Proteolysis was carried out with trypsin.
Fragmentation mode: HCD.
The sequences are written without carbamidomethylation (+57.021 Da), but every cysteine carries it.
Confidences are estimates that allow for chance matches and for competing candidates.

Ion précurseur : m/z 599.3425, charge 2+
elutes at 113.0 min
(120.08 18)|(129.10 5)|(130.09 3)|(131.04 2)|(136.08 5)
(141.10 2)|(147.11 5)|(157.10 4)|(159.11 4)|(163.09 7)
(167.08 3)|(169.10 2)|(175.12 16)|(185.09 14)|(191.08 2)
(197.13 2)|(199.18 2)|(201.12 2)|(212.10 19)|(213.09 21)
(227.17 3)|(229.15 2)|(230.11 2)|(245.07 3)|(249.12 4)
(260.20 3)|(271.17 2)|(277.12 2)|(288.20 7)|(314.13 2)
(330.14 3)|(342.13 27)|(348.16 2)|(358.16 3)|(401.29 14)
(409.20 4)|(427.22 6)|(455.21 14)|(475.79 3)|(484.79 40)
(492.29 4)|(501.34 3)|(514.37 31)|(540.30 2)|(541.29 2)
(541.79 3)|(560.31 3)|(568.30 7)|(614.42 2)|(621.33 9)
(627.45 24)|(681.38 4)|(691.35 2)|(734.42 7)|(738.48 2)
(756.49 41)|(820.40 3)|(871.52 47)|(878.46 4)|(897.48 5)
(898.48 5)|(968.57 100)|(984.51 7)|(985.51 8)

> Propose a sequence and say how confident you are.
[Carbamyl]-SVPDEIILLR (99%)

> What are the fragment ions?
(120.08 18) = ?|(129.10 5) = ?|(130.09 3) = ?|(131.04 2) = b1+|(136.08 5) = ?
(141.10 2) = ?|(147.11 5) = ?|(157.10 4) = ?|(159.11 4) = ?|(163.09 7) = ?
(167.08 3) = ?|(169.10 2) = ?|(175.12 16) = y1+|(185.09 14) = PD-CO internal|(191.08 2) = ?
(197.13 2) = VP internal|(199.18 2) = II-CO internal|(201.12 2) = ?|(212.10 19) = b2-H2O+|(213.09 21) = PD internal
(227.17 3) = II internal|(229.15 2) = ?|(230.11 2) = b2+|(245.07 3) = DE internal|(249.12 4) = ?
(260.20 3) = ?|(271.17 2) = y2-NH3+|(277.12 2) = ?|(288.20 7) = y2+|(314.13 2) = ?
(330.14 3) = ?|(342.13 27) = PDE internal|(348.16 2) = ?|(358.16 3) = DEI internal|(401.29 14) = y3+
(409.20 4) = ?|(427.22 6) = ?|(455.21 14) = PDEI internal|(475.79 3) = y8-H2O++|(484.79 40) = y8++
(492.29 4) = ?|(501.34 3) = ?|(514.37 31) = y4+|(540.30 2) = ?|(541.29 2) = ?
(541.79 3) = ?|(560.31 3) = ?|(568.30 7) = PDEII internal|(614.42 2) = ?|(621.33 9) = ?
(627.45 24) = y5+|(681.38 4) = PDEIIL internal|(691.35 2) = ?|(734.42 7) = ?|(738.48 2) = y6-H2O+
(756.49 41) = y6+|(820.40 3) = ?|(871.52 47) = y7+|(878.46 4) = ?|(897.48 5) = ?
(898.48 5) = ?|(968.57 100) = y8+|(984.51 7) = ?|(985.51 8) = ?